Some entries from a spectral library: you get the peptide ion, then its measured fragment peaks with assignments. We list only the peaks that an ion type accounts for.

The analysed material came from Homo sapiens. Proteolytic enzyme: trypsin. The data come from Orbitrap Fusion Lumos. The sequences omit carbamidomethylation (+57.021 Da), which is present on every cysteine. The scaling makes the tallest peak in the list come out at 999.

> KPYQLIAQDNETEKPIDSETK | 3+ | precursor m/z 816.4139
  226.155 = 160 b2
  244.093 = 105 int(QD)
  248.160 = 396 y2
  292.129 = 102 int(YQ)
  371.209 = 115 b3-18
  389.179 = 139 int(PYQ)
  464.234 = 195 y4
  579.261 = 89 y5
  630.361 = 161 b5
  695.832 = 86 y12^2
  743.440 = 303 b6
  789.397 = 999 y7
  810.404 = 108 p-18^3
  810.742 = 194 p-17^3
  814.479 = 104 b7
  909.424 = 100 y16^2
  917.488 = 198 y8
  942.530 = 83 b8
  1046.538 = 101 y9
  1057.573 = 152 b9
  1147.585 = 194 y10
  1530.750 = 123 b13
Match probability: 99%

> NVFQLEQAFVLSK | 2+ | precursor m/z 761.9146
  129.102 = 86 y1-18
  186.123 = 999 a2
  214.118 = 345 b2
  234.144 = 282 y2
  243.134 = 205 int(LE)
  276.134 = 323 int(FQ)
  347.227 = 179 y3
  361.188 = 265 b3
  792.462 = 214 y7
  921.505 = 340 y8
  1034.583 = 413 y9
  1162.638 = 194 y10
  1309.706 = 327 y11
Match probability: 99%

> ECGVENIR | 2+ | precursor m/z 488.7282
  102.055 = 71 a1
  158.092 = 87 y1-17
  175.119 = 500 y1
  271.177 = 122 y2-17
  272.071 = 151 b2-18
  286.140 = 50 int(GVE)
  288.203 = 175 y2
  290.080 = 86 b2
  329.091 = 274 b3-18
  402.246 = 224 y3
  424.211 = 57 y7^2
  513.272 = 80 y4-18
  531.288 = 655 y4
  630.358 = 144 y5
  687.378 = 999 y6
  847.403 = 63 y7
Match probability: 99%

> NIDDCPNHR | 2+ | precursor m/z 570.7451
  110.071 = 186 immonium H
  175.119 = 157 y1
  200.139 = 987 a2
  228.133 = 135 b2
  342.157 = 65 y5^2
  457.184 = 166 y7^2
  523.274 = 324 y4
  683.304 = 417 y5
  798.328 = 304 y6
  896.329 = 76 y7-17
  913.357 = 999 y7
Match probability: 99%

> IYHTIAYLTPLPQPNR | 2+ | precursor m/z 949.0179
  175.118 = 259 y1
  215.138 = 194 int(TI)
  221.104 = 269 int(HT-18)
  239.115 = 356 int(HT)
  396.205 = 204 b3-18
  414.214 = 576 b3
  515.262 = 435 b4
  611.333 = 255 y5
  821.458 = 670 y7
  922.508 = 604 y8
  1035.593 = 283 y9
  1198.667 = 433 y10
  1269.695 = 999 y11
  1382.774 = 454 y12
  1383.775 = 508 b12
  1483.820 = 532 y13
Match probability: 99%